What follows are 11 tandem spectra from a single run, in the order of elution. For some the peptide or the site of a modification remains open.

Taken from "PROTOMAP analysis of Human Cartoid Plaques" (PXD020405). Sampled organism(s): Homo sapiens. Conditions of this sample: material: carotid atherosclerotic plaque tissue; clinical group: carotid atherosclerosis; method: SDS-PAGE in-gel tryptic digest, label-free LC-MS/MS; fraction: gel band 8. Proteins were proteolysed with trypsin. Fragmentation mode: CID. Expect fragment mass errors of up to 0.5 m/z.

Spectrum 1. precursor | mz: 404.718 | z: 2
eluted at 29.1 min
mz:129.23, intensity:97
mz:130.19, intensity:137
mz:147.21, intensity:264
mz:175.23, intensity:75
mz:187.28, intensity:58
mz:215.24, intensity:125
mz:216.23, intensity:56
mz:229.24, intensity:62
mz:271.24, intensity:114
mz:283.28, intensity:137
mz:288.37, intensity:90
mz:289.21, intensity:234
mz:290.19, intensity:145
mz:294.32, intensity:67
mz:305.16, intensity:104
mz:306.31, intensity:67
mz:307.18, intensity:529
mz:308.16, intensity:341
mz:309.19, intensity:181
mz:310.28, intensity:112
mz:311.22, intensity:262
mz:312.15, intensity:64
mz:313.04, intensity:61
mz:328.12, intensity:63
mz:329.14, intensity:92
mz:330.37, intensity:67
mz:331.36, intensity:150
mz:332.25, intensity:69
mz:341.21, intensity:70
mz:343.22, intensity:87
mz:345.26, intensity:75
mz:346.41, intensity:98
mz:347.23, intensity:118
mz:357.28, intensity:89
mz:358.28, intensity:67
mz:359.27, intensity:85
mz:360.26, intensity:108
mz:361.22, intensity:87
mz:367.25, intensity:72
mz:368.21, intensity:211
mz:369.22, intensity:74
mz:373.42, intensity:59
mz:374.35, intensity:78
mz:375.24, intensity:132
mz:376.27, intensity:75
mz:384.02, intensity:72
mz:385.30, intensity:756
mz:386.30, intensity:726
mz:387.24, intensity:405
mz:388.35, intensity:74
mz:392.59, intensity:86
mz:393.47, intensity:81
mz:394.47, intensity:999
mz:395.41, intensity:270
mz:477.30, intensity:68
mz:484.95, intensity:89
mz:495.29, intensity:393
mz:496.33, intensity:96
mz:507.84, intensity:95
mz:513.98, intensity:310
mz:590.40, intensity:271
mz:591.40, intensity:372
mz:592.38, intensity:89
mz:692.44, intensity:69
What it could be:
#1 QSGLLC[Carbamidomethyl]K at M+3 85%
#2 QSLGLC[Carbamidomethyl]K at M+3 5%
Elemental formula: C33H60N10O11S | Calculated mass: 804.4164 Da | Matched intensity: 26% | From protein: Terminal uridylyltransferase 7 (TUT7, Q5VYS8) | Protein positions: 402-408
Peak labels for the leading candidate: y1-H2O+ at 129.23, y1-NH3+ at 130.19, y1+ at 147.21, y2-H2O+ at 289.21, y2+ at 307.18, b4-H2O+ at 368.21, parent-H2O++ at 394.47, y5+ at 590.40

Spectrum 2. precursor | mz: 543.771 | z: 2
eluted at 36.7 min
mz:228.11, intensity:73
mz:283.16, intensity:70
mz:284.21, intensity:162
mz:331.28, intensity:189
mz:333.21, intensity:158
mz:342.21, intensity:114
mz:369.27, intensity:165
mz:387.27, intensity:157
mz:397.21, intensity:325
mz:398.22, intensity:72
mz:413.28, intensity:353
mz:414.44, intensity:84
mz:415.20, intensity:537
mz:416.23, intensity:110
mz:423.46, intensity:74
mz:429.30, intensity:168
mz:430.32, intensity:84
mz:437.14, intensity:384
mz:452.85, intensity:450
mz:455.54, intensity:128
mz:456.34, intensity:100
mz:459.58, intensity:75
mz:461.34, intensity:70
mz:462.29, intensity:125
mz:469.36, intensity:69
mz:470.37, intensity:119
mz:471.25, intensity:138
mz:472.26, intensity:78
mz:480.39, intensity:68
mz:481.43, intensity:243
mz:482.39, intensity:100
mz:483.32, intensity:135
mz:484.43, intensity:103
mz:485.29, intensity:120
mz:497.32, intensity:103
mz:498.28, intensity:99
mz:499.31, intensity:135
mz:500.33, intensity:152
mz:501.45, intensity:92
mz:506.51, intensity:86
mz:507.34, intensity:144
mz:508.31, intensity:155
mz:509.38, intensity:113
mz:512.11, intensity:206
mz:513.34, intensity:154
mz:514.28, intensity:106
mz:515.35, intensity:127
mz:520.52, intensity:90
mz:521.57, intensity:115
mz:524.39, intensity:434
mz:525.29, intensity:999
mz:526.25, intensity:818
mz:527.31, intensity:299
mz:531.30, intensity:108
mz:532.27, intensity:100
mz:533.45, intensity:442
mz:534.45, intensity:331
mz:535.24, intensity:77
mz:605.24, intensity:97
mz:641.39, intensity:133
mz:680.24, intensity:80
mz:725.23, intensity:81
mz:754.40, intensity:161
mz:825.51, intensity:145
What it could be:
#1 SC[Propionamide]ALEHVTR 40%
Peak labels: b3+ at 333.21, y7++ at 413.28, y8++ at 500.33, y4+ at 512.11, y5+ at 641.39, y6+ at 754.40, y7+ at 825.51

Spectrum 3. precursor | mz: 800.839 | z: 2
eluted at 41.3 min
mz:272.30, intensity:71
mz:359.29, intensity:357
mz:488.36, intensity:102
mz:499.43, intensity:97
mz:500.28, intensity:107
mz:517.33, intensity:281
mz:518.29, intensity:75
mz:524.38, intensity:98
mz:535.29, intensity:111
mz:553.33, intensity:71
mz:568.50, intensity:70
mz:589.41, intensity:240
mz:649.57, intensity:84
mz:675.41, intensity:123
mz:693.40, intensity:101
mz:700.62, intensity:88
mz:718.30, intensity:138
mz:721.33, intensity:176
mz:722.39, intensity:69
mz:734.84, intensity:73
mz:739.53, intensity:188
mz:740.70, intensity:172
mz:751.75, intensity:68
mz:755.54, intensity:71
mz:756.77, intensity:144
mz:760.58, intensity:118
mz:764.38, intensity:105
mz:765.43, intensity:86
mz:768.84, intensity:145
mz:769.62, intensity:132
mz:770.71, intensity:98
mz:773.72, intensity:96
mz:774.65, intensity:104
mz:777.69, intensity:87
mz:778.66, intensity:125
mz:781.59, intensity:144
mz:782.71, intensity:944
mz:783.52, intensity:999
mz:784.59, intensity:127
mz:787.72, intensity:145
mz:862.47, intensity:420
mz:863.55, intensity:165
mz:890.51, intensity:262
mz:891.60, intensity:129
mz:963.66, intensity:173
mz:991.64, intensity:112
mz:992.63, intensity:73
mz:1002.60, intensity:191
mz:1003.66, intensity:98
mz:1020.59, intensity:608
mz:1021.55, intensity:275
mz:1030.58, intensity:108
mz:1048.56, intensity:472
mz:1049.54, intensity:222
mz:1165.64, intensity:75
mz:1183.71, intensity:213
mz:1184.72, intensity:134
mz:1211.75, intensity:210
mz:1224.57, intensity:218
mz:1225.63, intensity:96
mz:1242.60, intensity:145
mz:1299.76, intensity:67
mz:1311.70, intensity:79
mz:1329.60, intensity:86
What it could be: unidentified

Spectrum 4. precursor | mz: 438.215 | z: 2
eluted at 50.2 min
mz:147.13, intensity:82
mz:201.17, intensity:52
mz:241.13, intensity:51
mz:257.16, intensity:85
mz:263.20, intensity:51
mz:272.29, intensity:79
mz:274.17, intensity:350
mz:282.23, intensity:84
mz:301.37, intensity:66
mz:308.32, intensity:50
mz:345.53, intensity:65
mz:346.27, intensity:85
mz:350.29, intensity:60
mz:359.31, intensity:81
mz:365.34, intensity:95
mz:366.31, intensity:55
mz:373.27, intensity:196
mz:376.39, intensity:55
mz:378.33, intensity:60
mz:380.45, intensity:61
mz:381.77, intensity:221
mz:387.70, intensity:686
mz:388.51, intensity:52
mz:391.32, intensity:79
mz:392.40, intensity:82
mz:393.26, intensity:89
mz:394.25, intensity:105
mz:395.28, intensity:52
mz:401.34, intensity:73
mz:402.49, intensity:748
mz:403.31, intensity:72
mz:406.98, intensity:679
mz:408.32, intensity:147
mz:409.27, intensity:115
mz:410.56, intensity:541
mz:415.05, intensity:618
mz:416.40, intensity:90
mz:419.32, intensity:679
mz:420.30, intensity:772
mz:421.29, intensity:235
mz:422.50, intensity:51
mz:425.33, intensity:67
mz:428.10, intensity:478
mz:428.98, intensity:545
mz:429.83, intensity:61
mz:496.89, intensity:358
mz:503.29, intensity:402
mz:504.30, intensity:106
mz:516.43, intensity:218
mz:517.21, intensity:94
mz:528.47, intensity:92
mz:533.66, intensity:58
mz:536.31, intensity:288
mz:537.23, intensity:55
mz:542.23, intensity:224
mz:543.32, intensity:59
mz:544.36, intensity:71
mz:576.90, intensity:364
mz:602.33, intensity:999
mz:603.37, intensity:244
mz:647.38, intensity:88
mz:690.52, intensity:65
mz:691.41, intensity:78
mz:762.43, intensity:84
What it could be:
#1 IC[Carbamidomethyl]VGC[Propionamide]PR 70%
Peak labels: y2+ at 272.29, b2+ at 274.17, b3+ at 373.27, y6++ at 381.77, parent-H2O++ at 428.98, y4+ at 503.29, y4+ M+1 at 504.30, y5+ at 602.33, y5+ M+1 at 603.37, y6+ at 762.43

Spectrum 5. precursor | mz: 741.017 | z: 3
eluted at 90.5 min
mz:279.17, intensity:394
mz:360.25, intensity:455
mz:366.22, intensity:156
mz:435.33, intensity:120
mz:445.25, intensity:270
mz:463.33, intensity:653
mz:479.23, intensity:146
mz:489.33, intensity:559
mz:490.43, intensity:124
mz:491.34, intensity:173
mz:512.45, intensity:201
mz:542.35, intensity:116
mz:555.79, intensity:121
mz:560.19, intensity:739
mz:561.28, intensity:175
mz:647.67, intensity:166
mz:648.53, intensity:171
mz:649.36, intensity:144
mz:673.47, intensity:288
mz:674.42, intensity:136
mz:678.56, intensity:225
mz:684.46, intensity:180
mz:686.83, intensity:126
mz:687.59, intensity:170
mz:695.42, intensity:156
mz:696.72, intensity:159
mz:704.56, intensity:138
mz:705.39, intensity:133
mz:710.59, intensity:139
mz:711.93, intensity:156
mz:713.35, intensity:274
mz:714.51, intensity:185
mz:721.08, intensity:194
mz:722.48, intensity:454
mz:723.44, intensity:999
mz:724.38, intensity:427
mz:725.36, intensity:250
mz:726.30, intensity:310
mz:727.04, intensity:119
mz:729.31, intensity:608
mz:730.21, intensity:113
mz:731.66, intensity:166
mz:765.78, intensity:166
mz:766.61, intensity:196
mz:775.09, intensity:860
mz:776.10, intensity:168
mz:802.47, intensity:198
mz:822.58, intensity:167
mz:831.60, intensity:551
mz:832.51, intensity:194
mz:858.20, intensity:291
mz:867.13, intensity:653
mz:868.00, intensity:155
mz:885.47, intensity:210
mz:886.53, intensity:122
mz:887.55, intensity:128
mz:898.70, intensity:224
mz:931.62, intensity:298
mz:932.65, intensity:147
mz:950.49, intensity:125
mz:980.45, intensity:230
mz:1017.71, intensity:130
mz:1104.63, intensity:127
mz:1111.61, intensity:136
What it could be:
#1 QPTVTSVC[Carbamidomethyl]SE[Methyl]TSQELAEGQR 35%
Peak labels: y3+ at 360.25, y4+ at 489.33, y4+ M+1 at 490.43, y5-H2O+ at 542.35, y5+ or y10++ at 560.19, y6+ at 673.47, y6+ M+1 at 674.42, b7-H2O+ at 695.42, b13++ at 710.59, b7+ at 713.35, b14++ at 775.09, y7+ at 802.47, b15-H2O++ at 822.58, b15++ at 831.60, b16++ at 867.13, y16++ at 898.70, b17++ at 931.62

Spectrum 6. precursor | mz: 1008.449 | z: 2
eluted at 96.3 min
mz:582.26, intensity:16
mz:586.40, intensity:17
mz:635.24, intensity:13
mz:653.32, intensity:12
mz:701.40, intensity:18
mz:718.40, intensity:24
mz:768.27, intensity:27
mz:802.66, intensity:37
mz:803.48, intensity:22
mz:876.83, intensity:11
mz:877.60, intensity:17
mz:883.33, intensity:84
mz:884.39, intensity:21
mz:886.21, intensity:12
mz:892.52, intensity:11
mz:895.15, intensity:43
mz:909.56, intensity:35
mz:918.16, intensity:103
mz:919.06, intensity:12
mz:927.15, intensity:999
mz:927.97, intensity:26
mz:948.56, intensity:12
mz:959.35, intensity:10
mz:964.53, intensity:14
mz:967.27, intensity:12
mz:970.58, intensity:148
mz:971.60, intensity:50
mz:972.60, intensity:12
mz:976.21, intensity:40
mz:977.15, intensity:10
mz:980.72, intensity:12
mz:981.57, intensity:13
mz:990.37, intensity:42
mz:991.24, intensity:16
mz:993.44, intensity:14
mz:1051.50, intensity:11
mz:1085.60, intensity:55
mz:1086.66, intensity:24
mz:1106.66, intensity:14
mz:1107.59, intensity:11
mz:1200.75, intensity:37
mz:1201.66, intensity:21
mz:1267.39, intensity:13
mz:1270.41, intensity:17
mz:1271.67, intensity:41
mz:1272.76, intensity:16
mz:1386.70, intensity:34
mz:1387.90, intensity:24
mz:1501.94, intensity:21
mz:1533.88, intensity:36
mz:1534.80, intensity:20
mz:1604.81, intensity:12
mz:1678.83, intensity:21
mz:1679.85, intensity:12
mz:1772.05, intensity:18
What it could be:
#1 M[Oxidation]TAFDADDPATDNALLRY 90%
Elemental formula: C86H130N22O32S | Calculated mass: 2014.8942 Da | Matched intensity: 9% | From protein: Cadherin-13 (CDH13, P55290) | Protein positions: 267-284 | Peptide ends: one end was not made by the enzyme
Peak labels: b7+ at 768.27, b8+ at 883.33, b17++ at 918.16

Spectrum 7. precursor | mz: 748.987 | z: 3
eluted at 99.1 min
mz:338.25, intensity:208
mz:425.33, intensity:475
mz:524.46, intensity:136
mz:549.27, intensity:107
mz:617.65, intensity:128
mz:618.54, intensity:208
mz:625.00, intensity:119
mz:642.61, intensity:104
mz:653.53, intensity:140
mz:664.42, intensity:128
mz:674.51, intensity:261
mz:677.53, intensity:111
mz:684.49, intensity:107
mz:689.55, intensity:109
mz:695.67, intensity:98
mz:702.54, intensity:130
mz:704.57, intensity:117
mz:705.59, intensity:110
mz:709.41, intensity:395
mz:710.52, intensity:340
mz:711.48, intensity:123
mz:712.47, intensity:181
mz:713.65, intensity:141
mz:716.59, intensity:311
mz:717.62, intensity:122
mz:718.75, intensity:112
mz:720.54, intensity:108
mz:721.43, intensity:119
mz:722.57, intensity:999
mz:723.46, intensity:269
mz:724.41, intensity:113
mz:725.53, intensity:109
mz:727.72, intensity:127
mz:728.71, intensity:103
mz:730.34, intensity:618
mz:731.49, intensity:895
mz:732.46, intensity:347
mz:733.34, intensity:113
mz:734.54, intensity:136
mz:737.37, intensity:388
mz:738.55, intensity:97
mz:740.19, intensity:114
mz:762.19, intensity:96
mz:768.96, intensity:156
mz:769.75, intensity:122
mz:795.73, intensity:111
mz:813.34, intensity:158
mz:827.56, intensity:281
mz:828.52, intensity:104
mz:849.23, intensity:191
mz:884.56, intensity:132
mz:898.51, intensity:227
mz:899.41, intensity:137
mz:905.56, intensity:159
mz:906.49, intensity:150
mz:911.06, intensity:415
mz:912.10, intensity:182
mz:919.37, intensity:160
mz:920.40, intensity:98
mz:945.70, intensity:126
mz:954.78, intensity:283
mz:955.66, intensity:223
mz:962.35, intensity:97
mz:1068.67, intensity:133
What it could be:
#1 C[Carbamidomethyl]DC[Carbamidomethyl]IC[Carbamidomethyl]PVGSQGLAC[Propionamide]EVSYR 70%
Peak labels: y2+ at 338.25, y3+ at 425.33, y4+ at 524.46, b4+ at 549.27, y11++ at 642.61, y5+ at 653.53, b12++ at 674.51, b5+ at 709.41, y13++ at 720.54, y14++ at 768.96, y6+ at 827.56, y6+ M+1 at 828.52, y15++ at 849.23, y7+ at 898.51, y7+ M+1 at 899.41, b7+ or y16++ at 905.56, b16++ at 911.06, b17++ at 954.78, b8+ at 962.35, y9+ at 1068.67

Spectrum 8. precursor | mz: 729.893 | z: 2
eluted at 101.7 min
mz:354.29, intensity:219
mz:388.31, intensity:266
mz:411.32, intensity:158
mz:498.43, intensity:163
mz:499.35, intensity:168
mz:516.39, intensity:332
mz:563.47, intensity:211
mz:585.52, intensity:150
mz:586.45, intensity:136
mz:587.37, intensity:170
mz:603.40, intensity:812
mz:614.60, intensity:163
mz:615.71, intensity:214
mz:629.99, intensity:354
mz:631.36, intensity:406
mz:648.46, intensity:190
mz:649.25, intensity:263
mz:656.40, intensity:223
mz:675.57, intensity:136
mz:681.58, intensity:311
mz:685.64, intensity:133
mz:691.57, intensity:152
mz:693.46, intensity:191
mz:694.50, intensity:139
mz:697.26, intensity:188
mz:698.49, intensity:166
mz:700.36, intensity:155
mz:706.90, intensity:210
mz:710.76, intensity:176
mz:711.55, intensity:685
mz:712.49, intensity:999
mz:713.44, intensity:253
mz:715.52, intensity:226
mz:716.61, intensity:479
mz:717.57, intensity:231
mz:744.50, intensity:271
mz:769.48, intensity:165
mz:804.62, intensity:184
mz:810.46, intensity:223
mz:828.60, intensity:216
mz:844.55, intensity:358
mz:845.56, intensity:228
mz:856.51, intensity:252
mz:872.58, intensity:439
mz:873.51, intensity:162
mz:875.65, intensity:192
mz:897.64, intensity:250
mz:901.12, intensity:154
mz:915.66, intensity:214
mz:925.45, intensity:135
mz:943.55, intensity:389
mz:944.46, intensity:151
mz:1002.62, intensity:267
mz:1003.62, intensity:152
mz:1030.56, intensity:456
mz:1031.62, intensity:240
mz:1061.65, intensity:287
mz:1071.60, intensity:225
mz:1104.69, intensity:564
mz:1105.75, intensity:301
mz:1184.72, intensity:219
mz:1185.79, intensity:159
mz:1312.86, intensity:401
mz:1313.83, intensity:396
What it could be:
#1 IDSLSAQLS[Formyl]QLQK 75%
Peak labels: y3+ at 388.31, b4-H2O+ at 411.32, y4-H2O+ or b5-H2O+ at 498.43, y4-NH3+ or b5-NH3+ at 499.35, y4+ at 516.39, b6+ at 587.37, y5+ at 631.36, b7+ at 715.52, y6+ at 744.50, b8-H2O+ at 810.46, b8+ at 828.60, y7+ at 872.58, y7+ M+1 at 873.51, y8+ at 943.55, y8+ M+1 at 944.46, y9+ at 1030.56, y9+ M+1 at 1031.62, b10+ at 1071.60, b11+ at 1184.72, b11+ M+1 at 1185.79, b12+ at 1312.86, b12+ M+1 at 1313.83

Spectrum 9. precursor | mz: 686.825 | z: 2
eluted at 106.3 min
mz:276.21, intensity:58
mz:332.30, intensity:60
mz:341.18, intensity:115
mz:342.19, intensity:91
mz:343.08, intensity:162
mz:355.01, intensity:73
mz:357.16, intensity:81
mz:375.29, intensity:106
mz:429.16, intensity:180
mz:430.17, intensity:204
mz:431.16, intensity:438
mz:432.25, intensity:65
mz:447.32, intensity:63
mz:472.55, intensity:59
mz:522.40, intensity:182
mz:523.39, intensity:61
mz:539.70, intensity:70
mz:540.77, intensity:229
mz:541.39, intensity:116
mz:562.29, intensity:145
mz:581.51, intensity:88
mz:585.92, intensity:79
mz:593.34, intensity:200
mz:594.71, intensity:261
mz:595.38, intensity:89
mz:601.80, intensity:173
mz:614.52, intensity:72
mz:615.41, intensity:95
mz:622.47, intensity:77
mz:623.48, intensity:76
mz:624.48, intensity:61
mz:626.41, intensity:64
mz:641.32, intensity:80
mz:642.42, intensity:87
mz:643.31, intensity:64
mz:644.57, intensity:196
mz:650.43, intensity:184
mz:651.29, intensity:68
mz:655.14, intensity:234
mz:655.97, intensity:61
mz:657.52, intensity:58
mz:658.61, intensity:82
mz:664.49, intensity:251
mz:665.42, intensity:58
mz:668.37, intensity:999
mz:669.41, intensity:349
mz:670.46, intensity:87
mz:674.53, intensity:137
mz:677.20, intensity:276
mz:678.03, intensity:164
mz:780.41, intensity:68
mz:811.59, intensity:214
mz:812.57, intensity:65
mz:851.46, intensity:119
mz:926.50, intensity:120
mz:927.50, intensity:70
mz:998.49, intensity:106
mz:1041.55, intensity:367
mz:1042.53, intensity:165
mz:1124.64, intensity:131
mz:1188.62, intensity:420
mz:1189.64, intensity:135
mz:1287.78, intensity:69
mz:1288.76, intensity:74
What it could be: no confident match

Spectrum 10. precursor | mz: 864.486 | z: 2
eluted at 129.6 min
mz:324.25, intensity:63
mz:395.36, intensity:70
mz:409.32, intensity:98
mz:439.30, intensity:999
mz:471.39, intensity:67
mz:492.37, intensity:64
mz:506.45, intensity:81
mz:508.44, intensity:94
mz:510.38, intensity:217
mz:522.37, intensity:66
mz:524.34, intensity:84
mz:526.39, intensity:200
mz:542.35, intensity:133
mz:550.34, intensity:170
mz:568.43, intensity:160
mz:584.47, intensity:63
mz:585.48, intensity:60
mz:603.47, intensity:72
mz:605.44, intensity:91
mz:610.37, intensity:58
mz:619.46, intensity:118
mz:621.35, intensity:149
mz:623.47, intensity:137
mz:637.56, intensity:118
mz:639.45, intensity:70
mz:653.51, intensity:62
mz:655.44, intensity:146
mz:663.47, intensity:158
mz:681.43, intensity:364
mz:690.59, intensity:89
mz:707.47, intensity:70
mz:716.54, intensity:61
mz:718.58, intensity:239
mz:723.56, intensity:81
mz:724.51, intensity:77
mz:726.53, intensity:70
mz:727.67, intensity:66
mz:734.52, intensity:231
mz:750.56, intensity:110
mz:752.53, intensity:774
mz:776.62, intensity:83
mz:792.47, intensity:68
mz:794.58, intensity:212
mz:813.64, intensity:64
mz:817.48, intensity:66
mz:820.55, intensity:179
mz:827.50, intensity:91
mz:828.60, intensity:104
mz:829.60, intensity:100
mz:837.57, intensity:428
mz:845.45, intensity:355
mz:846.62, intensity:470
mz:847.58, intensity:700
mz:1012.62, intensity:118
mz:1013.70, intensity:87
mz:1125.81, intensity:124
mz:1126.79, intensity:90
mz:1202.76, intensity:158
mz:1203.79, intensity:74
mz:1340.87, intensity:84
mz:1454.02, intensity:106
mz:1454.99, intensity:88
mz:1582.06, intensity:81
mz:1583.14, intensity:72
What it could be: no peptide assigned

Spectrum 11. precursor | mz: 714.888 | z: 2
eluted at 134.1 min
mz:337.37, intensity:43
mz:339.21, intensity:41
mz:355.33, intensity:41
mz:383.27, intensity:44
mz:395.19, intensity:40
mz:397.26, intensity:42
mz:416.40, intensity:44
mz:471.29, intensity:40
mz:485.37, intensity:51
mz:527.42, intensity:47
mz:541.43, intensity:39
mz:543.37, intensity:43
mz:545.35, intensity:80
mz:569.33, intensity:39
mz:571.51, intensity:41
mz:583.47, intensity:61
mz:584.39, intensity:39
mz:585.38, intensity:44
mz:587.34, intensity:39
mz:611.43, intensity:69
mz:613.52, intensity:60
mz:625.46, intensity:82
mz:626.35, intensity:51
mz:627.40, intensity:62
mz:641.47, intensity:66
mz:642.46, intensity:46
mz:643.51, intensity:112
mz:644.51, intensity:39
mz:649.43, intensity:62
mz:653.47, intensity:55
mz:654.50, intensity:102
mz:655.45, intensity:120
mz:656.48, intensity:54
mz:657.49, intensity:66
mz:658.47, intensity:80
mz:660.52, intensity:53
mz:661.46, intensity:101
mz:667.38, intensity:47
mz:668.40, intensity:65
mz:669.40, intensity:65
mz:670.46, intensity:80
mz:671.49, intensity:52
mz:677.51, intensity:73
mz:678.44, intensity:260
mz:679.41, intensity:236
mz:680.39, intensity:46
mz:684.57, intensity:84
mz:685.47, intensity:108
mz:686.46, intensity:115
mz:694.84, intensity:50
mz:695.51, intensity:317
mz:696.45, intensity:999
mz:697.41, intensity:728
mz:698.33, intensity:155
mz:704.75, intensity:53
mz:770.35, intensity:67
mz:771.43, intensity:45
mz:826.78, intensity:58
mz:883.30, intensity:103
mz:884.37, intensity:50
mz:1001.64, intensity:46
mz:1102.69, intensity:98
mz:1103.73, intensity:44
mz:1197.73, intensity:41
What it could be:
#1 AAAITS[Formyl]DILEALGR 35%
Peak labels: y4+ at 416.40, y5-H2O+ at 527.42, b6+ at 543.37, y5+ at 545.35, y6+ or b7+ at 658.47, y13-H2O++ at 670.46, y9+ at 1001.64, y10+ at 1102.69, y10+ M+1 at 1103.73